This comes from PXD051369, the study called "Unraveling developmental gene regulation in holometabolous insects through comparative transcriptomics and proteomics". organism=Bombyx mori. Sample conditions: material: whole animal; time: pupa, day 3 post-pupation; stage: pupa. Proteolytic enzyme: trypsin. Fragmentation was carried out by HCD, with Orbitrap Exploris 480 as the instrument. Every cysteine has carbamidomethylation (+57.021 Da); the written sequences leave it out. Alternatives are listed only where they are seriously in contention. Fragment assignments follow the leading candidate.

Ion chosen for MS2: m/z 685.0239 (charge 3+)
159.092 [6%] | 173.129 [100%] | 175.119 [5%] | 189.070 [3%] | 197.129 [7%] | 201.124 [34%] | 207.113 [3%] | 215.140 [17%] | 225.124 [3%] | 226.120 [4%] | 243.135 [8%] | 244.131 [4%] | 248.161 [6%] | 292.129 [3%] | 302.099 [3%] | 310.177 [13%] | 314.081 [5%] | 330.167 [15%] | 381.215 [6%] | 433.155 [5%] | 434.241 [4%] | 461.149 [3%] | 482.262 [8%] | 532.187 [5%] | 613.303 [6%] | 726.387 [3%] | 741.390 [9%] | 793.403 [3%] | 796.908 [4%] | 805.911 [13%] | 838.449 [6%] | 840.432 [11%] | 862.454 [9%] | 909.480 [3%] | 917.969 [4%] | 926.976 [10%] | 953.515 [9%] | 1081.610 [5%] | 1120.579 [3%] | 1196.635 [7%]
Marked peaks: 173.13: a2+, 201.12: b2+, 215.14: internal LE-CO, 330.17: b3+, 805.91: y14++, 310.18: y2+, 840.43: y7+, 926.98: y16++, 862.45: y15++, 741.39: y13++, 953.52: y8+, 243.14: internal LE, 482.26: y4+, 1196.64: y10+, 381.22: y3+, 613.30: y5+, 1081.61: y9+, 917.97: y16-H2O++, 796.91: y14-H2O++, 244.13: internal DK, 726.39: y6+, 302.10: internal EDG, 225.12: internal LE-H2O
Proposed peptide: SLEIEDGLDKINLMTAYK (99%)
Modifications: none
Matched intensity: 80%
Bonds covered: 13 of 17
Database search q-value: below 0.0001
Organism: Bombyx mori
Neutral mass: 2052.050 Da
Residues whose order the peaks leave open: S1-L2, D6-L8, Y17-K18